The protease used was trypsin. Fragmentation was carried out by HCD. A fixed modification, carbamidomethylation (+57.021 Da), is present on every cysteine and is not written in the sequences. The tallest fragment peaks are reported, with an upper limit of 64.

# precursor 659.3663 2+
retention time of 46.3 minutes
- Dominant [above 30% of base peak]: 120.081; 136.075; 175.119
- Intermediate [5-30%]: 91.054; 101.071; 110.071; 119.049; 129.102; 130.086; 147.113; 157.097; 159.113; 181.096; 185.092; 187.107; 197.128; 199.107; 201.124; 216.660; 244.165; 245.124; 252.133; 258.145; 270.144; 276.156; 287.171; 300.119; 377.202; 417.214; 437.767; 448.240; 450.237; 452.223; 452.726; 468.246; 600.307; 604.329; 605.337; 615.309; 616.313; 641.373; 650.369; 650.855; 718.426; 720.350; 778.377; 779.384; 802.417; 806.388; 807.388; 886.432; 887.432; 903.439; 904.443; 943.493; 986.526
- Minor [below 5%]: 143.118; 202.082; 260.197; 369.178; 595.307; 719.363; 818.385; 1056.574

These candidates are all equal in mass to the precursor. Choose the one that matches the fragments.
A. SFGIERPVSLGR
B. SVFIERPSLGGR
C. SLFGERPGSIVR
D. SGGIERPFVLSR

Selected: D, SGGIERPFVLSR. Ion matches (b and y): 1 for A, 2 for B, 2 for C and 7 for D.

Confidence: 0.99
Fragment assignments:
120.081 immonium F
175.119 y1
202.082 b3
245.124 y2-NH3
437.767 y7++
600.307 b6
650.369 prec-H2O++
650.855 prec-NH3++
718.426 y6
943.493 b9
986.526 y8-NH3
1056.574 b10